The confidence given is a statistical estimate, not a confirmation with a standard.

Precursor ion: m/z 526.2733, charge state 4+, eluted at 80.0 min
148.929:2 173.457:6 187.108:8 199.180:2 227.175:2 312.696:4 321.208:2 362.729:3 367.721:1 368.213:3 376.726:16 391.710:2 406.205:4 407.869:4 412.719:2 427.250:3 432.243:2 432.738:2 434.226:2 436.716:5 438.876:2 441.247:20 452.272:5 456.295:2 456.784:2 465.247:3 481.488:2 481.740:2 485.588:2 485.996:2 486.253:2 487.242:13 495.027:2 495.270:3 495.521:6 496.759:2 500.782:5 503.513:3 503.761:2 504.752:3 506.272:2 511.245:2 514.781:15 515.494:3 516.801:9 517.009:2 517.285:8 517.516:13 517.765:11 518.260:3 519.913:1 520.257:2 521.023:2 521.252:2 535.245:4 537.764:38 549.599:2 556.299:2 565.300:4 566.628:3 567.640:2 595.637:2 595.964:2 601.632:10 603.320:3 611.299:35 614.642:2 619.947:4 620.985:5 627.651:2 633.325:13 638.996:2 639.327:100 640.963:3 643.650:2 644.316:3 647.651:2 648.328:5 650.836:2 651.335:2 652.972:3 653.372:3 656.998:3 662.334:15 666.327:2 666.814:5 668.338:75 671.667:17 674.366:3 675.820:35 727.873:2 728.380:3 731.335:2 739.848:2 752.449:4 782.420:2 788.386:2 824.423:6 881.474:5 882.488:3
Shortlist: {"VSLRAPQEFTTSHLESGSR": "almost certain"}
PTMs: none
Error: +4.2 ppm
Cleavages seen: 14 of 18
From protein: ADP-dependent glucokinase (Adpgk, Q8VDL4)
Position in protein: 425-443
Measured neutral mass: 2101.064 Da
Interpreted peaks:
b2: 187.108
b6^2: 312.696
b7-H2O^2: 367.721
b7-NH3^2: 368.213
b7^2: 376.726
y4: 406.205
y11^3: 407.869
b8-H2O^2: 432.243
b8-NH3^2: 432.738
y8^2: 436.716
b8^2: 441.247
b4: 456.295
b13^3: 485.588
y9^2: 487.242
b9-NH3^2: 506.272
b9^2: 514.781
y5: 535.245
y10^2: 537.764
y15^3: 549.599
b10-H2O^2: 556.299
b10^2: 565.300
y16^3: 601.632
y11^2: 611.299
y17^3: 639.327
y6: 648.328
b12-NH3^2: 650.836
b12-NH3^2 iso1: 651.335
y12-H2O^2: 666.814
y18^3: 668.338
y12^2: 675.820
b13^2: 727.873
b13^2 iso1: 728.380
y13-NH3^2: 731.335
y13^2: 739.848
b7: 752.449
y14^2: 788.386

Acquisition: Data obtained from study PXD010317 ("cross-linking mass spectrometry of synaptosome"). In terms of species, the sample is from Mus musculus. Recorded for this sample: run type: fraction series; strain: C57BL/6; material: cerebellum; extract: synaptosome fraction; treatment: DSSO cross-linking; fraction: SCX fraction 19. Protease: trypsin. Mass spectrometer LTQ Orbitrap Elite, fragmentation CID.